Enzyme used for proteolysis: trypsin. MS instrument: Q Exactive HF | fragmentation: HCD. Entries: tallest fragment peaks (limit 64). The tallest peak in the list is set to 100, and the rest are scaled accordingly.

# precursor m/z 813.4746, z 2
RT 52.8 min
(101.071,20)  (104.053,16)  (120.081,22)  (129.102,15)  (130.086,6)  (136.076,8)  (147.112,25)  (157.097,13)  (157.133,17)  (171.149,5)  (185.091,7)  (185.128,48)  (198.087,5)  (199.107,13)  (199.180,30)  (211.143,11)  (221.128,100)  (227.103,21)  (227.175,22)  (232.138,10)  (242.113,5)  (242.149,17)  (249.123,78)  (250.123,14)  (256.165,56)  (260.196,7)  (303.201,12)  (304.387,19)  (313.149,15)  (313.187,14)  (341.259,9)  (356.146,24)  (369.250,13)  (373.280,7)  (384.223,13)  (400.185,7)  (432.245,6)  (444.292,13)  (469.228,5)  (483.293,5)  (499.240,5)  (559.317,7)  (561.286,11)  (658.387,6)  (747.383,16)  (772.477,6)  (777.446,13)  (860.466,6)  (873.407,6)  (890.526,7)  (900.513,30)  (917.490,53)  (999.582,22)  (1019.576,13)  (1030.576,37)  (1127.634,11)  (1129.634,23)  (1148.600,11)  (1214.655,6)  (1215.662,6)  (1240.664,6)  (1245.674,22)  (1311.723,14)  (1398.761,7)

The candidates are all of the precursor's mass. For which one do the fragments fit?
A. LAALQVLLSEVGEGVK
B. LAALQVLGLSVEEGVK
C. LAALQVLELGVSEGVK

The answer is LAALQVLGLSVEEGVK, option B. Matching the b and y ions to the spectrum gives 9 for A, 12 for B and 9 for C.

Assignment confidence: 0.99
Matched peaks:
Q immonium	101.071
y1-H2O+	129.102
y1-NH3+	130.086
y1+	147.112
a2+	157.133
b2+	185.128
b3+	256.165
y3+	303.201
ALQ internal	313.187
b4+	369.250
AALQ internal	384.223
y4+	432.245
y5+	561.286
y7+	747.383
y8+	860.466
y9+	917.490
y10+	1030.576
y11+	1129.634
y12-NH3+	1240.664